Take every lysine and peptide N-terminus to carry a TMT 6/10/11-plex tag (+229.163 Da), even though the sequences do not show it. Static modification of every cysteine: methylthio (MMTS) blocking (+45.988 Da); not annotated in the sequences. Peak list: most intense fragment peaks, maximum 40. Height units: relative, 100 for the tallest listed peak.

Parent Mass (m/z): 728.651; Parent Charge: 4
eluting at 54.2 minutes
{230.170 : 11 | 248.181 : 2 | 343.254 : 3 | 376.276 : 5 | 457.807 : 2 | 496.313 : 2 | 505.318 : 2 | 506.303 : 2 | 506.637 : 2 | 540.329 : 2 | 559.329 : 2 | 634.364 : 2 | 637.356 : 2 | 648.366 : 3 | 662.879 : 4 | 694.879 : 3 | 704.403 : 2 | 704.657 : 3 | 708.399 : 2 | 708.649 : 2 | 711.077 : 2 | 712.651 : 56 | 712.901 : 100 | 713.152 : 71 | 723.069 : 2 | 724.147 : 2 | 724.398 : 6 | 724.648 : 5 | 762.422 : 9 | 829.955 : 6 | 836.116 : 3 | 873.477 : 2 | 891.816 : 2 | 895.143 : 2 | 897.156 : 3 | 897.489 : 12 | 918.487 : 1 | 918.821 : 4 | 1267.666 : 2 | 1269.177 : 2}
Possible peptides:
1. LSEYKSELDYM(ox)SKEEK, highly likely
PTMs: oxidation on M11; Formula: C118[13C]16H215N23[15N]4O41S; Calculated mass: 2910.5708 Da; Explained intensity: 83%; Bond coverage: 9 of 15; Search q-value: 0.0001; Source protein: Titin (Ttn, A2ASS6); Position in protein: 34004-34019; Organism: Mus musculus; Precursor neutral mass: 2910.575 Da; Order not fixed by the main ion series: S2-E3, Y4-K5, S6-E7, L8-D9, Y10-S12
Labelled peaks: tag ion = 230.170, b1 = 343.254, y1 = 376.276, y4^2 = 496.313, y2 = 505.318, b5^2 = 540.329, b3 = 559.329, y3 = 634.364, b7^2 = 648.366, y7-CH4SO^2 = 662.879, y7^2 = 694.879, precursor-CH4SO^4 = 712.651, precursor-CH4SO^4 isotope = 712.901, precursor-CH4SO^4 2nd isotope = 713.152, precursor-H2O^4 = 724.147, precursor-NH3^4 = 724.398, precursor-NH3^4 isotope = 724.648, b9^2 = 762.422

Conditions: The sample was sourced from Mus musculus. Tissue proteins extracted, trypsin digested, TMT 10-plex labeled and pooled; acetyl-lysine immunoaffinity enrichment, then TiO2 phosphopeptide enrichment of flow-through; 2D nanoLC-MS/MS on Dionex UltiMate 3000 with Orbitrap Fusion Lumos, MS2 quantification. The sample: strain: C57BL/6J; material: quadriceps muscle; extract: TiO2 phosphopeptide enrichment (acetyl-lysine flow-through); sex: male; mixed groups: young, aged, aged + Corylin, pooled reference. The digesting enzyme was trypsin. MS/MS acquired on Orbitrap Fusion Lumos.